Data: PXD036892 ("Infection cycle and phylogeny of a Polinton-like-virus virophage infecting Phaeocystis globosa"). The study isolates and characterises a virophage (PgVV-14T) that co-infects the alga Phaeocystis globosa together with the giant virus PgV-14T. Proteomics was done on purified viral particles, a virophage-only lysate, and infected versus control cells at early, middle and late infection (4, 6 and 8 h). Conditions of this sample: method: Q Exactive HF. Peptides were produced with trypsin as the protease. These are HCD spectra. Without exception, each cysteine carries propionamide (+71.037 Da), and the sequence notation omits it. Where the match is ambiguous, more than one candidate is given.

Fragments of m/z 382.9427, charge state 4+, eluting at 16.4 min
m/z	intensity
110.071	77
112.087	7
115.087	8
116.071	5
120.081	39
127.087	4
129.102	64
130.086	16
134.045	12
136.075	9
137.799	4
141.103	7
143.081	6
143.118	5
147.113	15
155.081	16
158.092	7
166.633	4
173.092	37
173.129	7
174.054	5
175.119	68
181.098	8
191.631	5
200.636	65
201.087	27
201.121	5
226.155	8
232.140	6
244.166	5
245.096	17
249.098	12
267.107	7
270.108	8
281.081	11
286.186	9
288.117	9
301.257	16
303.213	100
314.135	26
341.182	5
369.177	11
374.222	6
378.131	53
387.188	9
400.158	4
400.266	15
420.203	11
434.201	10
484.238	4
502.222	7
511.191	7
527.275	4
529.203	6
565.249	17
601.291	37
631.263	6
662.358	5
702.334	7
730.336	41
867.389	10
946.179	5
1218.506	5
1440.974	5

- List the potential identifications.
  VTREDEHFDPKR - 0.99

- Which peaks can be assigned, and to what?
  y2	303.213
Imm-H	110.071
y1	175.119
y3²⁺	200.636
b6	730.336
Imm-F	120.081
b5	601.291
b9²⁺	565.249
y3	400.266
int. EH-H2O	249.098
b7²⁺	434.201
b7	867.389
y2-NH3	286.186
int. PK	226.155
int. EH	267.107
a2	173.129
y1-NH3	158.092
int. TRED	502.222
Imm-R-NH3	112.087
int. DEHF	529.203
y5	662.358
int. DPK	341.182
b2	201.121
int. HFD	400.158

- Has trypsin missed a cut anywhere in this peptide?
  It contains 2, located after R3 and K11.

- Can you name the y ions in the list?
  y1, y2, y3 and y5.